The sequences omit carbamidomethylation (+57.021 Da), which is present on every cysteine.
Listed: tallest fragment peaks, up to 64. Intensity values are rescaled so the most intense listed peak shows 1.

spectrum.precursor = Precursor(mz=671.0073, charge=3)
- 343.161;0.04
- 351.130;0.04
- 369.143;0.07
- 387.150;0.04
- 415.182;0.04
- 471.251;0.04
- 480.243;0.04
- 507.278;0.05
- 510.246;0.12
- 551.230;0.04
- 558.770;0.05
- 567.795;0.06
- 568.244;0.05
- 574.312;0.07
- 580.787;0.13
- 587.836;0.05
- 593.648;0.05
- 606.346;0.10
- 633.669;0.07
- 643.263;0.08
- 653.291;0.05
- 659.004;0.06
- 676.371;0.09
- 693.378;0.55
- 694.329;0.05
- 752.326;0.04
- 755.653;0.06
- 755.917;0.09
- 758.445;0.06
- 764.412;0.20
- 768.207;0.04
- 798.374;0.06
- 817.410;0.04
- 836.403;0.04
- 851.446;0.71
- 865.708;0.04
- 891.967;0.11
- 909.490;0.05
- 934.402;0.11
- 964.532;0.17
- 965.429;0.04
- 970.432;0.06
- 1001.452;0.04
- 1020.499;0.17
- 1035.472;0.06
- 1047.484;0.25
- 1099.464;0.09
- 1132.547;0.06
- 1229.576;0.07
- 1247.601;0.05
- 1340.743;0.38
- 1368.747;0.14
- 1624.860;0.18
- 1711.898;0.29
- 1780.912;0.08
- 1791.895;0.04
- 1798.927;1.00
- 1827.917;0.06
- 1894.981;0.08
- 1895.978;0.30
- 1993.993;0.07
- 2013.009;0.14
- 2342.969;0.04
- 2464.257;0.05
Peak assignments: y5 (507.278), y6 +V (606.346), y7 +S (693.378), y8 +A (764.412), y9 +S (851.446), y10 +L (964.532), y12 2+ +PL (587.836), y14 +HG (1368.747), y16 2+ +AA (755.917), y17 +N (1624.860), y18 +S (1711.898), y19 +S (1798.927), y20 +P (1895.978), b4 (387.150), b7 +NAA (643.263), b10 +HGP (934.402), b11 +L (1047.484), b12 2+ +L (580.787), b13 +S (1247.601), y14-NH3 2+ (676.371), y19-H2O (1780.912), b4-H2O (369.143), b13-H2O (1229.576), b15-H2O 2+ (694.329)
Ranked matches:
#1 DPSSNAAHGPLLSASVSSSVK (almost certain)
Modifications: none; Molecular formula: C84H139N25O32; Calculated mass: 2010.0018 Da; Precursor mass error: -0.9 ppm; Share of listed intensity explained: 64%; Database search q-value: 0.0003; Species: Mus musculus; Observed mass: 2010.000 Da; Order not fixed by the main ion series: H8-G9, S17-K21

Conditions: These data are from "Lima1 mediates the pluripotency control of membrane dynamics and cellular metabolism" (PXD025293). The sample under study is from Mus musculus. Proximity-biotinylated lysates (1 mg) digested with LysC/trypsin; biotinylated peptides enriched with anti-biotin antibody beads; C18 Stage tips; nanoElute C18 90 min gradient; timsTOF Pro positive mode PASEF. Sample details: treatment: proximity-dependent biotinylation of Lima1 interactors; extract: anti-biotin antibody enrichment of biotinylated peptides. Proteolysis was carried out with trypsin. The data come from timsTOF Pro. Peaks come from MaxQuant's processed lists, in which most multiply charged fragments are given as 1+.